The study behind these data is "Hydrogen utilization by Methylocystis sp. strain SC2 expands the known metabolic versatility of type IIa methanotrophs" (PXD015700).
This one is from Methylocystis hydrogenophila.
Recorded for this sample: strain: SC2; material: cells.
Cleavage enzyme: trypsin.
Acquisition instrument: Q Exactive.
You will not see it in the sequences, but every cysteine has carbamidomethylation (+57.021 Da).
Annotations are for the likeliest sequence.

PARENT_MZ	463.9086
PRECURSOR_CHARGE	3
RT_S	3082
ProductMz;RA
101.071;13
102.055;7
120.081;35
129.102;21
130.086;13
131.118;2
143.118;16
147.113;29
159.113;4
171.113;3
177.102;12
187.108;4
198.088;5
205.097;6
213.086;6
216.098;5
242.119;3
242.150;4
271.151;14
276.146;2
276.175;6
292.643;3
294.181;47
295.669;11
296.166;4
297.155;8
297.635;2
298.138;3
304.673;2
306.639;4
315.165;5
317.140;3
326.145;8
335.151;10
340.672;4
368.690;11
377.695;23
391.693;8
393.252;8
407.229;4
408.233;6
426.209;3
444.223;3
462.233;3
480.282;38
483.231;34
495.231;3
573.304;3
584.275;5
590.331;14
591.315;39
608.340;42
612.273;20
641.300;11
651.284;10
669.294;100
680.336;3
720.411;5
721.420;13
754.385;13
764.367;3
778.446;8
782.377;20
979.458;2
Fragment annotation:
b7 669.294
y2 294.181
y5 608.340
y5-NH3 591.315
y4 480.282
F immonium 120.081
b5 483.231
y1 147.113
y1-H2O 129.102
b8 782.377
b6 612.273
internal-GL-CO 143.118
y5-H2O 590.331
b3 271.151
Q immonium 101.071
a8 754.385
y1-NH3 130.086
y6 721.420
y5-H2O^2 295.669
a7 641.300
b7-H2O 651.284
b7^2 335.151
y7 778.446
y3 393.252
b8^2 391.693
internal-QSV-H2O 297.155
b7-H2O^2 326.145
E immonium 102.055
internal-PD 213.086
internal-QS-H2O 198.088
internal-QSV 315.165
a6 584.275
internal-QS 216.098
internal-SV 187.108
internal-SV-CO 159.113
b6^2 306.639
internal-LQ 242.150
internal-GRPD 426.209
internal-QSVF 462.233
b8-H2O 764.367
b5^2 242.119
internal-GL 171.113
b6-H2O^2 297.635
b10-H2O 979.458
y5^2 304.673
First choice: GGRPDEGLQSVFK, probability 0.99
Modified residues: none
Formula: C60H96N18O20
Theoretical neutral mass: 1388.7048 Da
Precursor error: -0.6 ppm
Intensity explained: 86%
Backbone bonds with an ion: 9 of 12